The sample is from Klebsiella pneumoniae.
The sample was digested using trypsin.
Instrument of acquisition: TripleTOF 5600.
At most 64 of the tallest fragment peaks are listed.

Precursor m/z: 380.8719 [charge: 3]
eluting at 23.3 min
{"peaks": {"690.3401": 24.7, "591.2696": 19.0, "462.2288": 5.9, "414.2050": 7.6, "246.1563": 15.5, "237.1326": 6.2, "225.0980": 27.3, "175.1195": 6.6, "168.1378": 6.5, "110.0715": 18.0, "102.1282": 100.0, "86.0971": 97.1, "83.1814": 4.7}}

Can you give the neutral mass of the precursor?
Taking the proton mass 1.00728 off the m/z and then multiplying by 3 gives 1139.594 Da.

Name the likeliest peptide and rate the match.
IISHVESEAR - 99%

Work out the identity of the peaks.
mz,ion
86.0971,imm(L/I)
110.0715,imm(H)
175.1195,y1
225.0980,int. SH
237.1326,int. HV
246.1563,y2
414.2050,y7^2
462.2288,y4
591.2696,y5
690.3401,y6

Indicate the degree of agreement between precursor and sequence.
theoretical_mz=380.8718; error=+0.3 ppm.

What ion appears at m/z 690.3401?
The ion at m/z 690.3401 is y6, corresponding to the last 6 residues (VESEAR), charge 1+.

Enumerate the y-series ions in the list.
y1, y2, y4, y5, y6 and y7.

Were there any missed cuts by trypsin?
No site was missed.